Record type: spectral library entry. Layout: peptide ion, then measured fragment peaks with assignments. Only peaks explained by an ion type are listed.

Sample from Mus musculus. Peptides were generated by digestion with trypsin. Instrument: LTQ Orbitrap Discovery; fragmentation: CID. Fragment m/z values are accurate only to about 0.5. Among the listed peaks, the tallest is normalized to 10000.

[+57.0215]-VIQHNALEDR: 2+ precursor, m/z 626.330
242.3, 2515 a2
270.1, 1099 b2
290.3, 1637 y2
419.2, 800 y3
427.7, 605 y7 2+
532.3, 932 y4
535.2, 738 b4
548.3, 2123 y9 2+
717.3, 3704 y6
718.5, 919 y6 iso1
833.3, 1270 b7
854.4, 8384 y7
855.4, 2920 y7 iso1
962.3, 2473 b8
963.4, 873 b8 iso1
965.4, 2583 y8-NH3
982.4, 10000 y8
983.5, 2654 y8 iso1
1060.5, 778 b9-NH3
1077.4, 1501 b9
1095.6, 485 y9
Reliability: good, 85%